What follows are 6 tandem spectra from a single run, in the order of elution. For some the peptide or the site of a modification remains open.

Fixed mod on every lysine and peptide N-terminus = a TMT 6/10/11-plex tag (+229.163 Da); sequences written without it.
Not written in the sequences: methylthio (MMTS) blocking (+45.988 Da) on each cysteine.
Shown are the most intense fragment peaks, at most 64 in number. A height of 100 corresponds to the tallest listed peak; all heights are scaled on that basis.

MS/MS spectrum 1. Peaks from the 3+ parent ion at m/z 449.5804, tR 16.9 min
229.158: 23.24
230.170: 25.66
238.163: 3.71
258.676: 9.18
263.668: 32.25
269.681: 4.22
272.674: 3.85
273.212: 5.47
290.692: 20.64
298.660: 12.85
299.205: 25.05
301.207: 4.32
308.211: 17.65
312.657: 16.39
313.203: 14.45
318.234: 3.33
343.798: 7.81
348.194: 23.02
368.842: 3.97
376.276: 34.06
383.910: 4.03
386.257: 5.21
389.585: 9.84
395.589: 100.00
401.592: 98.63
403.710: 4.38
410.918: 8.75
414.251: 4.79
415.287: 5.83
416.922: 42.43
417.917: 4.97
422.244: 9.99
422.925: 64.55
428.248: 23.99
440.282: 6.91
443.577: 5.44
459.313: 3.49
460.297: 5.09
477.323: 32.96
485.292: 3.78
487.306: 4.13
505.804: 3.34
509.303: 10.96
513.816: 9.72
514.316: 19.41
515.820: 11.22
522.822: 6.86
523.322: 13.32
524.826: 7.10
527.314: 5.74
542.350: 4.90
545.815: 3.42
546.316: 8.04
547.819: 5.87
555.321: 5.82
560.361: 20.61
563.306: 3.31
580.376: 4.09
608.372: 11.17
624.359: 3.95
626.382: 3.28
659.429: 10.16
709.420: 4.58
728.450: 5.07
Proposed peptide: ARS(ph)VM(ox)TK, 99%
Mods: phosphorylation on S3 and oxidation on M5
Cleavages seen: 6 of 6
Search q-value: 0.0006
Order taken from the database: none
Marked peaks:
229.158: 23.24 (b2++)
230.170: 25.66 (intact tag)
238.163: 3.71 (none)
258.676: 9.18 (none)
263.668: 32.25 (b3-H3PO4++)
269.681: 4.22 (none)
272.674: 3.85 (none)
273.212: 5.47 (a1)
290.692: 20.64 (none)
298.660: 12.85 (none)
299.205: 25.05 (none)
301.207: 4.32 (b1)
308.211: 17.65 (none)
312.657: 16.39 (b3++)
313.203: 14.45 (b4-H3PO4++)
318.234: 3.33 (none)
343.798: 7.81 (none)
348.194: 23.02 (none)
368.842: 3.97 (none)
376.276: 34.06 (y1)
383.910: 4.03 (none)
386.257: 5.21 (none)
389.585: 9.84 (none)
395.589: 100.00 (none)
401.592: 98.63 (none)
403.710: 4.38 (none)
410.918: 8.75 (none)
414.251: 4.79 (none)
415.287: 5.83 (none)
416.922: 42.43 (precursor-H3PO4+++)
417.917: 4.97 (none)
422.244: 9.99 (none)
422.925: 64.55 (none)
428.248: 23.99 (precursor-CH4SO+++)
440.282: 6.91 (b2-NH3)
443.577: 5.44 (precursor-H2O+++)
459.313: 3.49 (y2-H2O)
460.297: 5.09 (y2-NH3)
477.323: 32.96 (y2)
485.292: 3.78 (none)
487.306: 4.13 (none)
505.804: 3.34 (none)
509.303: 10.96 (none)
513.816: 9.72 (none)
514.316: 19.41 (none)
515.820: 11.22 (none)
522.822: 6.86 (none)
523.322: 13.32 (none)
524.826: 7.10 (none)
527.314: 5.74 (none)
542.350: 4.90 (none)
545.815: 3.42 (none)
546.316: 8.04 (none)
547.819: 5.87 (none)
555.321: 5.82 (none)
560.361: 20.61 (y3-CH4SO)
563.306: 3.31 (none)
580.376: 4.09 (none)
608.372: 11.17 (none)
624.359: 3.95 (y3)
626.382: 3.28 (none)
659.429: 10.16 (y4-CH4SO)
709.420: 4.58 (none)
728.450: 5.07 (none)

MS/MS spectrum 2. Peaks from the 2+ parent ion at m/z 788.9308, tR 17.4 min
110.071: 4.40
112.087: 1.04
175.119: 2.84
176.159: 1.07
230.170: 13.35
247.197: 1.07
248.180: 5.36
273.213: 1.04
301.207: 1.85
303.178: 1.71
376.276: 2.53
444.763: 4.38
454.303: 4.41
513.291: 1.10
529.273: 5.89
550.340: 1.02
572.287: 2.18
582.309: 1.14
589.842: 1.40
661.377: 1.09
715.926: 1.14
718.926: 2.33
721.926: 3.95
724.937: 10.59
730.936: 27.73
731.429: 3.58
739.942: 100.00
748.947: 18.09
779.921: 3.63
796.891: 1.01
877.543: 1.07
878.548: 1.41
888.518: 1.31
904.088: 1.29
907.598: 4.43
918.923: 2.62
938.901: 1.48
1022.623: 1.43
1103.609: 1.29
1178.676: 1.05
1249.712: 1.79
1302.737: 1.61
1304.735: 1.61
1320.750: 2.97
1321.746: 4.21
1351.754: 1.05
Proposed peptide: ASS(ph)DKSSK, 55%; else AS(ph)SDKSSK, 40%
Localization is not certain.
Marked peaks under the best match:
110.071: 4.40 (none)
112.087: 1.04 (none)
175.119: 2.84 (none)
176.159: 1.07 (none)
230.170: 13.35 (intact tag)
247.197: 1.07 (none)
248.180: 5.36 (none)
273.213: 1.04 (a1)
301.207: 1.85 (b1)
303.178: 1.71 (none)
376.276: 2.53 (y1)
444.763: 4.38 (none)
454.303: 4.41 (y4++)
513.291: 1.10 (none)
529.273: 5.89 (none)
550.340: 1.02 (y3)
572.287: 2.18 (b4-H3PO4)
582.309: 1.14 (none)
589.842: 1.40 (y7-H3PO4++)
661.377: 1.09 (none)
715.926: 1.14 (none)
718.926: 2.33 (none)
721.926: 3.95 (none)
724.937: 10.59 (none)
730.936: 27.73 (none)
731.429: 3.58 (none)
739.942: 100.00 (precursor-H3PO4++)
748.947: 18.09 (none)
779.921: 3.63 (precursor-H2O++)
796.891: 1.01 (none)
877.543: 1.07 (none)
878.548: 1.41 (none)
888.518: 1.31 (none)
904.088: 1.29 (none)
907.598: 4.43 (y4)
918.923: 2.62 (none)
938.901: 1.48 (none)
1022.623: 1.43 (y5)
1103.609: 1.29 (b7-H3PO4)
1178.676: 1.05 (y7-H3PO4)
1249.712: 1.79 (none)
1302.737: 1.61 (none)
1304.735: 1.61 (none)
1320.750: 2.97 (none)
1321.746: 4.21 (none)
1351.754: 1.05 (none)

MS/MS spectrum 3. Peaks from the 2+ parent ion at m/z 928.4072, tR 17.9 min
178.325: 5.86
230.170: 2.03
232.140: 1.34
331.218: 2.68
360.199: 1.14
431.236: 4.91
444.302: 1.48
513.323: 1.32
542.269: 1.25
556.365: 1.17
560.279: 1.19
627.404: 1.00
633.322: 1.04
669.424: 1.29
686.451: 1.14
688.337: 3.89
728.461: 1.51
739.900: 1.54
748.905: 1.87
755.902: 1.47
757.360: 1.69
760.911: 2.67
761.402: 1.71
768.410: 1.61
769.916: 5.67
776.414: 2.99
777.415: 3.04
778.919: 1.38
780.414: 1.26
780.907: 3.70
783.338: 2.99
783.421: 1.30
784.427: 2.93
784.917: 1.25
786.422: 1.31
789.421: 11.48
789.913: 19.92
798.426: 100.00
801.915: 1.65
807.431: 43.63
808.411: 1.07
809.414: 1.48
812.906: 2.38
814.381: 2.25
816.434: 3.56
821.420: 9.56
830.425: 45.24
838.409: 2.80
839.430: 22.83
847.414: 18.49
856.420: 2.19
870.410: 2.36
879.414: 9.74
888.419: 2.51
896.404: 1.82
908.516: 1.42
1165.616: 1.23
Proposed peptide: TLS(ph)RSM(ox)S(ph)QEAQRG, 65%; else TLS(ph)RS(ph)M(ox)SQEAQRG, 20%; else TLSRS(ph)M(ox)S(ph)QEAQRG, 5%
Localization is not certain.
Marked peaks under the best match:
178.325: 5.86 (none)
230.170: 2.03 (intact tag)
232.140: 1.34 (y2)
331.218: 2.68 (b1)
360.199: 1.14 (y3)
431.236: 4.91 (y4)
444.302: 1.48 (b2)
513.323: 1.32 (b3-H3PO4)
542.269: 1.25 (y5-H2O)
556.365: 1.17 (none)
560.279: 1.19 (y5)
627.404: 1.00 (none)
633.322: 1.04 (none)
669.424: 1.29 (b4-H3PO4)
686.451: 1.14 (none)
688.337: 3.89 (y6)
728.461: 1.51 (none)
739.900: 1.54 (none)
748.905: 1.87 (none)
755.902: 1.47 (none)
757.360: 1.69 (y7-H3PO4)
760.911: 2.67 (none)
761.402: 1.71 (none)
768.410: 1.61 (none)
769.916: 5.67 (none)
776.414: 2.99 (none)
777.415: 3.04 (none)
778.919: 1.38 (none)
780.414: 1.26 (none)
780.907: 3.70 (none)
783.338: 2.99 (none)
783.421: 1.30 (none)
784.427: 2.93 (none)
784.917: 1.25 (none)
786.422: 1.31 (none)
789.421: 11.48 (none)
789.913: 19.92 (none)
798.426: 100.00 (none)
801.915: 1.65 (none)
807.431: 43.63 (none)
808.411: 1.07 (none)
809.414: 1.48 (none)
812.906: 2.38 (none)
814.381: 2.25 (none)
816.434: 3.56 (none)
821.420: 9.56 (none)
830.425: 45.24 (none)
838.409: 2.80 (none)
839.430: 22.83 (none)
847.414: 18.49 (none)
856.420: 2.19 (none)
870.410: 2.36 (none)
879.414: 9.74 (precursor-H3PO4++)
888.419: 2.51 (none)
896.404: 1.82 (precursor-CH4SO++)
908.516: 1.42 (none)
1165.616: 1.23 (none)

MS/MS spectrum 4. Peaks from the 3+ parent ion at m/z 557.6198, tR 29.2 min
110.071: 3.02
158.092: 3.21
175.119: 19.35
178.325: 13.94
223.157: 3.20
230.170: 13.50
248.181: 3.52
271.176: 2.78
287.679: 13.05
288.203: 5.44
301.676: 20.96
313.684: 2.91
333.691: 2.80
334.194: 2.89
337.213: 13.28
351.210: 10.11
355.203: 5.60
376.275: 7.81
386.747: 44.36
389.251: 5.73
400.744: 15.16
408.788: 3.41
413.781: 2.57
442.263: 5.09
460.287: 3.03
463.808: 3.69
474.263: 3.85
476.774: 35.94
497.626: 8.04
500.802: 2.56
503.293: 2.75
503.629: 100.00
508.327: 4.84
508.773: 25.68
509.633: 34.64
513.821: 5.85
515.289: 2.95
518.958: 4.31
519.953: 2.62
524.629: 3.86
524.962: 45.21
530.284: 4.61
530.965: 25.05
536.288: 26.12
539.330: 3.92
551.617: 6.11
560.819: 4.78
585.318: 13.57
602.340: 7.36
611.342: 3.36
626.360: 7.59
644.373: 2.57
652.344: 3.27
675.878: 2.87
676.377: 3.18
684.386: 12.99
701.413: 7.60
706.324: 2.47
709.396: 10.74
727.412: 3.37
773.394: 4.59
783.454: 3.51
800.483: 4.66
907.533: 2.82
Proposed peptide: RSEVVM(ox)S(ph)PATLR, 99%
Mods: oxidation on M6 and phosphorylation on S7
Cleavages seen: 8 of 11
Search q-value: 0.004
Order taken from the database: R1-E3, S7-P8
Marked peaks:
110.071: 3.02 (none)
158.092: 3.21 (y1-NH3)
175.119: 19.35 (y1)
178.325: 13.94 (none)
223.157: 3.20 (none)
230.170: 13.50 (intact tag)
248.181: 3.52 (none)
271.176: 2.78 (y2-NH3)
287.679: 13.05 (none)
288.203: 5.44 (y2)
301.676: 20.96 (b3++)
313.684: 2.91 (y6-H3PO4++)
333.691: 2.80 (none)
334.194: 2.89 (none)
337.213: 13.28 (none)
351.210: 10.11 (b4++)
355.203: 5.60 (none)
376.275: 7.81 (none)
386.747: 44.36 (none)
389.251: 5.73 (y3)
400.744: 15.16 (b5++)
408.788: 3.41 (none)
413.781: 2.57 (none)
442.263: 5.09 (none)
460.287: 3.03 (y4)
463.808: 3.69 (none)
474.263: 3.85 (b6++)
476.774: 35.94 (none)
497.626: 8.04 (none)
500.802: 2.56 (none)
503.293: 2.75 (none)
503.629: 100.00 (none)
508.327: 4.84 (none)
508.773: 25.68 (b7-H3PO4++)
509.633: 34.64 (none)
513.821: 5.85 (none)
515.289: 2.95 (none)
518.958: 4.31 (none)
519.953: 2.62 (none)
524.629: 3.86 (none)
524.962: 45.21 (precursor-H3PO4+++)
530.284: 4.61 (none)
530.965: 25.05 (none)
536.288: 26.12 (precursor-CH4SO+++)
539.330: 3.92 (y5-H2O)
551.617: 6.11 (precursor-H2O+++)
560.819: 4.78 (none)
585.318: 13.57 (b3-NH3)
602.340: 7.36 (b3)
611.342: 3.36 (none)
626.360: 7.59 (y6-H3PO4)
644.373: 2.57 (none)
652.344: 3.27 (none)
675.878: 2.87 (none)
676.377: 3.18 (none)
684.386: 12.99 (b4-NH3)
701.413: 7.60 (b4)
706.324: 2.47 (y6-H2O)
709.396: 10.74 (none)
727.412: 3.37 (none)
773.394: 4.59 (y7-H3PO4)
783.454: 3.51 (b5-NH3)
800.483: 4.66 (b5)
907.533: 2.82 (none)

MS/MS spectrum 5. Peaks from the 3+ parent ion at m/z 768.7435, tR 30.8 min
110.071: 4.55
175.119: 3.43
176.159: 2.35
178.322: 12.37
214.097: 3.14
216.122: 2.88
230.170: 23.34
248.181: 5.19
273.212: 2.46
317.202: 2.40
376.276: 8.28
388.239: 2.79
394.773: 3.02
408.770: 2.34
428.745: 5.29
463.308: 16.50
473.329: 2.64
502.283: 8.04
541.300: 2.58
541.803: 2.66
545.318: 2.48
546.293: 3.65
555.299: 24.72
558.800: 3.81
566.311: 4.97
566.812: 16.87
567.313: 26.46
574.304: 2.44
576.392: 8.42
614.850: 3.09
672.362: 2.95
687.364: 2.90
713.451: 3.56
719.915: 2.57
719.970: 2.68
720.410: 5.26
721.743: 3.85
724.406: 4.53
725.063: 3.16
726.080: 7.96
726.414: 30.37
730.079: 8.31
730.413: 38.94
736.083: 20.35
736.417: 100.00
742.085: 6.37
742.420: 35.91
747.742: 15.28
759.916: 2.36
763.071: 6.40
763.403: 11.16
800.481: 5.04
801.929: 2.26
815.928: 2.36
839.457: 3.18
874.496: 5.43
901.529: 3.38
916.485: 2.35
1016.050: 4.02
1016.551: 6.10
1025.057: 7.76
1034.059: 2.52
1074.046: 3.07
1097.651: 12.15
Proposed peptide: SANPTRPSS(ph)PVTSHISK, 90%; else SANPTRPS(ph)SPVTSHISK, 10%
Localization is not certain.
Mods: phosphorylation on S9
Cleavages seen: 11 of 16
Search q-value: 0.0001
Order taken from the database: P4-R6, P7-S9, P10-V11
Marked peaks under the best match:
110.071: 4.55 (imm(H))
175.119: 3.43 (none)
176.159: 2.35 (none)
178.322: 12.37 (none)
214.097: 3.14 (none)
216.122: 2.88 (none)
230.170: 23.34 (intact tag)
248.181: 5.19 (none)
273.212: 2.46 (none)
317.202: 2.40 (b1)
376.276: 8.28 (y1)
388.239: 2.79 (b2)
394.773: 3.02 (none)
408.770: 2.34 (none)
428.745: 5.29 (b6++)
463.308: 16.50 (y2)
473.329: 2.64 (none)
502.283: 8.04 (b3)
541.300: 2.58 (none)
541.803: 2.66 (none)
545.318: 2.48 (none)
546.293: 3.65 (none)
555.299: 24.72 (b9-H3PO4++)
558.800: 3.81 (none)
566.311: 4.97 (none)
566.812: 16.87 (none)
567.313: 26.46 (none)
574.304: 2.44 (none)
576.392: 8.42 (y3)
614.850: 3.09 (none)
672.362: 2.95 (none)
687.364: 2.90 (none)
713.451: 3.56 (y4)
719.915: 2.57 (none)
719.970: 2.68 (none)
720.410: 5.26 (none)
721.743: 3.85 (none)
724.406: 4.53 (none)
725.063: 3.16 (none)
726.080: 7.96 (none)
726.414: 30.37 (none)
730.079: 8.31 (none)
730.413: 38.94 (none)
736.083: 20.35 (precursor-H3PO4+++)
736.417: 100.00 (none)
742.085: 6.37 (none)
742.420: 35.91 (none)
747.742: 15.28 (none)
759.916: 2.36 (none)
763.071: 6.40 (precursor-NH3+++)
763.403: 11.16 (precursor-NH3+++ M+1)
800.481: 5.04 (y5)
801.929: 2.26 (none)
815.928: 2.36 (b14-H3PO4++)
839.457: 3.18 (b6-NH3)
874.496: 5.43 (none)
901.529: 3.38 (y6)
916.485: 2.35 (none)
1016.050: 4.02 (none)
1016.551: 6.10 (none)
1025.057: 7.76 (none)
1034.059: 2.52 (none)
1074.046: 3.07 (none)
1097.651: 12.15 (y8)

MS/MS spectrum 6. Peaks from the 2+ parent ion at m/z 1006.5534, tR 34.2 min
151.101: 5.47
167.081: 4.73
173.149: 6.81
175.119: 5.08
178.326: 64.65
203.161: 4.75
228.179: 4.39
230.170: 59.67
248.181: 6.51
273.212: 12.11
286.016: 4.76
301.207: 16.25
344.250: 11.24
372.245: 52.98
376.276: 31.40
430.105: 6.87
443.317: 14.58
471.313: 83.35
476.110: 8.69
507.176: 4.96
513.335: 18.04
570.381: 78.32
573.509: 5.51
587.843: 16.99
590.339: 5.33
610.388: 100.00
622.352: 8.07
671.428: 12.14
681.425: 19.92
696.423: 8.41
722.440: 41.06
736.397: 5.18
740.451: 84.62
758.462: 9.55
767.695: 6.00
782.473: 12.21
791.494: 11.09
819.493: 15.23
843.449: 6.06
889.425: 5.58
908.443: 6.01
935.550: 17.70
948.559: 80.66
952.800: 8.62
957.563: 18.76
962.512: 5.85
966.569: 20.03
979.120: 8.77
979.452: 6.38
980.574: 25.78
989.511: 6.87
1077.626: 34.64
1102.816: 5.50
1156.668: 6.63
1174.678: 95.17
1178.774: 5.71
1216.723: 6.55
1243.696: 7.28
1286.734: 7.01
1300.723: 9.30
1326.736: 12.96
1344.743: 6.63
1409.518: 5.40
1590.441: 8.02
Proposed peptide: AAVVTS(ph)PPPTTAPHK, 99%
Mods: phosphorylation on S6
Cleavages seen: 13 of 14
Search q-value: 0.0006
Order taken from the database: P9-T10
Marked peaks:
151.101: 5.47 (none)
167.081: 4.73 (none)
173.149: 6.81 (none)
175.119: 5.08 (none)
178.326: 64.65 (none)
203.161: 4.75 (none)
228.179: 4.39 (none)
230.170: 59.67 (intact tag)
248.181: 6.51 (none)
273.212: 12.11 (a1)
286.016: 4.76 (none)
301.207: 16.25 (b1)
344.250: 11.24 (a2)
372.245: 52.98 (b2)
376.276: 31.40 (y1)
430.105: 6.87 (none)
443.317: 14.58 (a3)
471.313: 83.35 (b3)
476.110: 8.69 (none)
507.176: 4.96 (none)
513.335: 18.04 (y2)
570.381: 78.32 (b4)
573.509: 5.51 (none)
587.843: 16.99 (y9++)
590.339: 5.33 (none)
610.388: 100.00 (y3)
622.352: 8.07 (y10-H3PO4++)
671.428: 12.14 (b5)
681.425: 19.92 (y4)
696.423: 8.41 (none)
722.440: 41.06 (none)
736.397: 5.18 (none)
740.451: 84.62 (b6-H3PO4)
758.462: 9.55 (none)
767.695: 6.00 (none)
782.473: 12.21 (y5)
791.494: 11.09 (none)
819.493: 15.23 (none)
843.449: 6.06 (none)
889.425: 5.58 (none)
908.443: 6.01 (none)
935.550: 17.70 (none)
948.559: 80.66 (none)
952.800: 8.62 (none)
957.563: 18.76 (precursor-H3PO4++)
962.512: 5.85 (none)
966.569: 20.03 (none)
979.120: 8.77 (none)
979.452: 6.38 (none)
980.574: 25.78 (y7)
989.511: 6.87 (none)
1077.626: 34.64 (y8)
1102.816: 5.50 (none)
1156.668: 6.63 (y9-H2O)
1174.678: 95.17 (y9)
1178.774: 5.71 (none)
1216.723: 6.55 (none)
1243.696: 7.28 (y10-H3PO4)
1286.734: 7.01 (none)
1300.723: 9.30 (none)
1326.736: 12.96 (none)
1344.743: 6.63 (y11-H3PO4)
1409.518: 5.40 (none)
1590.441: 8.02 (none)

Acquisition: Sample origin: Mus musculus. Tissue proteins extracted, trypsin digested, TMT 10-plex labeled and pooled; acetyl-lysine immunoaffinity enrichment, then TiO2 phosphopeptide enrichment of flow-through; 2D nanoLC-MS/MS on Dionex UltiMate 3000 with Orbitrap Fusion Lumos, MS2 quantification. The sample: strain: C57BL/6J; material: quadriceps muscle; extract: TiO2 phosphopeptide enrichment (acetyl-lysine flow-through); sex: male; mixed groups: young, aged, aged + Corylin, pooled reference. The peptides come from proteins digested with trypsin. The experiment used Orbitrap Fusion Lumos as its mass spectrometer.